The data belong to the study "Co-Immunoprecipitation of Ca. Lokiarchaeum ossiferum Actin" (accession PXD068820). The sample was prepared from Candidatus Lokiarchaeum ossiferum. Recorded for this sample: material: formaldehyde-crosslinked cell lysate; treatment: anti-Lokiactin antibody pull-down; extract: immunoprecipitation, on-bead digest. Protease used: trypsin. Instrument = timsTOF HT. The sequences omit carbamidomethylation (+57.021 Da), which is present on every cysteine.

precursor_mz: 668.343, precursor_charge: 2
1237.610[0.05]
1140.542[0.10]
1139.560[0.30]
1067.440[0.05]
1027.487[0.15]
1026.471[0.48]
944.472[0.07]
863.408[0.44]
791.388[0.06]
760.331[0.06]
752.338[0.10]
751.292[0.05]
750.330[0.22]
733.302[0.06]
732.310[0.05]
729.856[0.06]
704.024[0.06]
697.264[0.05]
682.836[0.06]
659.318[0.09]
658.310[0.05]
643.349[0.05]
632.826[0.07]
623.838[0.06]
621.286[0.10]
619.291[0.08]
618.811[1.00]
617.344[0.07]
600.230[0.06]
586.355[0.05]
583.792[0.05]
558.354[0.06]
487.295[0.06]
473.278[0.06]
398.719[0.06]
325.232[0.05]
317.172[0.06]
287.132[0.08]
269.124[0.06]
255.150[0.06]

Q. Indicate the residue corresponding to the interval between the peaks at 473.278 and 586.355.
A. Observed difference: 113.077. Matching residue: leucine or isoleucine (L/I). Residue mass: 113.084.

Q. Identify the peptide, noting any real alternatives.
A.
- VPLYLETESER (prob. 99%)

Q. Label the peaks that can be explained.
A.
mz,ion
287.132,y2-NH3
473.278,b4
487.295,int. PLYL
586.355,b5
618.811,y10²⁺
621.286,y5
732.310,y6-H2O
733.302,y6-NH3
750.330,y6
863.408,y7
1026.471,y8
1139.560,y9

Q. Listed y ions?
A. y5, y6, y7, y8, y9 and y10.

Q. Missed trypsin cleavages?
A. Missed sites: 0.